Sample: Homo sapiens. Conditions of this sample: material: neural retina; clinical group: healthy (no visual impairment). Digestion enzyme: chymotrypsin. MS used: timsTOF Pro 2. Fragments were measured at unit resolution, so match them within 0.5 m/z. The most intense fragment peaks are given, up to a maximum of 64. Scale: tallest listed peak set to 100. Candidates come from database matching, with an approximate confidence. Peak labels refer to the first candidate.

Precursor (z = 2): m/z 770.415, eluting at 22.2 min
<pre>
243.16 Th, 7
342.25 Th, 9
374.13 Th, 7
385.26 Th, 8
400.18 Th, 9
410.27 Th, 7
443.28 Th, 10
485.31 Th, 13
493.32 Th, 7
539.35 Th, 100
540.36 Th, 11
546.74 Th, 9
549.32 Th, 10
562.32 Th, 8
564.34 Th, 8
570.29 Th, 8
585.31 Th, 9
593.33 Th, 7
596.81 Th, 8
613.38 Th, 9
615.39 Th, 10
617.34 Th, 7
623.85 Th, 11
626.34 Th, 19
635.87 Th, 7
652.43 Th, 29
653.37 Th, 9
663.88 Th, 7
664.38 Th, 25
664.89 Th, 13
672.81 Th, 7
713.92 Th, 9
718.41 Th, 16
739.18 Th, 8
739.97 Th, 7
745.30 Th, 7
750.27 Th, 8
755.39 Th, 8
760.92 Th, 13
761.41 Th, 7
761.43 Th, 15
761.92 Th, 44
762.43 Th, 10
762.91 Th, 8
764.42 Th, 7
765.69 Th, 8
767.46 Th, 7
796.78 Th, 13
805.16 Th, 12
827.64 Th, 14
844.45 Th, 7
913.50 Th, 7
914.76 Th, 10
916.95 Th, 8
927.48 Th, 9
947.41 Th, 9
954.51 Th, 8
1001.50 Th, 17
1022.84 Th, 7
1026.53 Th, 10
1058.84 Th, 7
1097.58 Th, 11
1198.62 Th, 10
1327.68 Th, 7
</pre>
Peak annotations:
  342.25 b3
  443.28 b4
  539.35 y5
  540.36 y5 M+1
  549.32 y10(2+)
  585.31 a6
  613.38 b6
  652.43 y6
  653.37 y6 M+1
  663.88 y12(2+)
  755.39 b7-H2O
  761.43 prec-H2O(2+)
  767.46 y7
  927.48 y8
  1001.50 b9
  1026.53 y9
  1097.58 y10
  1198.62 y11
Proposed sequence: NVKTAVC(cam)DIPPRGL [99%]
Mods: carbamidomethylation on C7
Chemical formula: C66H114N20O20S
Matched intensity: 38%
Bonds covered: 8 of 13
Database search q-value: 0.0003
Precursor neutral mass: 1538.815 Da
Peptide ends: one end was not made by the enzyme
Order taken from the database: N1-V2, P10-L14